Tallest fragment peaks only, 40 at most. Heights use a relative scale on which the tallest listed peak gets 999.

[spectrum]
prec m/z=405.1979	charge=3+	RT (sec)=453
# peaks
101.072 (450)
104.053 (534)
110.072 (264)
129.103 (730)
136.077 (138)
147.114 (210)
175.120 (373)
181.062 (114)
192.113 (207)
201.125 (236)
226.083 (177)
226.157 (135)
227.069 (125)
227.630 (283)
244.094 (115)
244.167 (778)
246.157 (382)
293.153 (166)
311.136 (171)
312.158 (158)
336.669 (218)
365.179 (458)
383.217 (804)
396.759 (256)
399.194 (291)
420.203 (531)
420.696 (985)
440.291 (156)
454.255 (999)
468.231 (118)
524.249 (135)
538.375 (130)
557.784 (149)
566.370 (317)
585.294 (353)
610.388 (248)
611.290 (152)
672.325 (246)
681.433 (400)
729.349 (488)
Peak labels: 101.07 [a1] | 104.05 [M immonium] | 110.07 [H immonium] | 175.12 [y1] | 192.11 [y3^2] | 226.08 [b2-H2O] | 227.07 [b2-NH3] | 227.63 [y4^2] | 244.09 [b2] | 246.16 [y2] | 293.15 [y5^2] | 336.67 [y6^2] | 365.18 [y7^2] | 383.22 [y3] | 399.19 [prec-H2O^3] | 420.20 [y8-H2O^2] | 420.70 [y8-NH3^2] | 454.26 [y4] | 524.25 [b5-H2O] | 585.29 [y5] | 672.33 [y6] | 729.35 [y7]
Putative peptide: QDIQGSMAHAR
P(correct): 0.99
Runners-up: none found
Theoretical neutral mass: 1212.5670 Da
Mass error: +4.0 ppm
Explained intensity: 65%
Bond coverage: 8 of 10
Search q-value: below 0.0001
Organism: Acididesulfobacillus acetoxydans
Order not fixed by the main ion series: Q1-D2, I3-Q4

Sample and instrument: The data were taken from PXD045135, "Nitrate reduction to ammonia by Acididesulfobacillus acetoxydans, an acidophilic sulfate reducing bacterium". Source organism: Acididesulfobacillus acetoxydans. Recorded for this sample: strain: DSM 29876; material: cells; medium: anoxic basal medium with glycerol and yeast extract; time: mid-exponential phase; treatment: nitrate as electron acceptor (20 mM nitrate). Peptides were generated by digestion with trypsin. For these measurements the instrument was Orbitrap Exploris 480 and fragmentation was done by HCD.